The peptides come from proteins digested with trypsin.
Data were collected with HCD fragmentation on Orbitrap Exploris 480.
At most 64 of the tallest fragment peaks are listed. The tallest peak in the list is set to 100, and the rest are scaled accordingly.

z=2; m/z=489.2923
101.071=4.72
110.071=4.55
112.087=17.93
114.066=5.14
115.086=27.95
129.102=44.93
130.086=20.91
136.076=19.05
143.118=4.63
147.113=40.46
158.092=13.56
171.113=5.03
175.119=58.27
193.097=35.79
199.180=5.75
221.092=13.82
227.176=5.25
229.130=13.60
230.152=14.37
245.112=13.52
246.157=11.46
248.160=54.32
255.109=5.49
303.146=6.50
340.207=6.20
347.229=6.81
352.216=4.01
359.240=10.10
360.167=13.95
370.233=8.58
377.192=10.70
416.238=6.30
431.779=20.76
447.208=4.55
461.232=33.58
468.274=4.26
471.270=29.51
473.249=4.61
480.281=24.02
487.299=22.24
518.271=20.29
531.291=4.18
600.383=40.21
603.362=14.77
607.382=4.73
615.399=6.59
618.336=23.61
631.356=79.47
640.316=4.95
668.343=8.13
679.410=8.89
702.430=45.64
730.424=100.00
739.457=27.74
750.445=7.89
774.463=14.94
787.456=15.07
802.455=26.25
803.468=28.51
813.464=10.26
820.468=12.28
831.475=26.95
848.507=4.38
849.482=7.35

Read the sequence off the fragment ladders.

The precursor ion (m/z 489.2923, charge 2+) has a neutral mass of 976.570 Da.

The y series goes from the C-terminus, and its starting value is water plus a proton (19.018):
y1 147.113: +128.095 = K
y2 248.160: +101.047 = T
y3 347.229: +99.069 = V
y5 607.382: +260.153 = maybe F + L/I; order not shown
The gap from the last y ion to the whole peptide (MH+) is 370.20, which corresponds to an unread stretch

b ions: N-terminus first, starting mass one proton (1.007):
b 518.271: +517.264 = an unread stretch
b 631.356: +113.085 = L/I
b 730.424: +99.068 = V
b 831.475: +101.051 = T
MH+ - H2O - last b ion: 128.09 = K

Between the cleavages of b 518.271 and y 607.382, by the precursor mass: 147.07 = F

Sequence with mass gaps: <gap 370.20>FLVTK. Mass does not tell L from I, so L stands for either.

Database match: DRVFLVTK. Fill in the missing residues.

- DRV: calculated 370.196, observed 370.20
Its calculated mass is 976.571 Da, and the precursor gives 976.570.

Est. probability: 99%
Fragment ions:
imm. R-NH3	112.087
y1-H2O+	129.102
y1-NH3+	130.086
y1+	147.113
y2-H2O+	230.152
y2+	248.160
b2-NH3+	255.109
y3+	347.229
b7++	416.238
y7++	431.779
b4+	518.271
a5+	603.362
y5+	607.382
b5+	631.356
a6+	702.430
b6+	730.424
b7-H2O+	813.464
b7+	831.475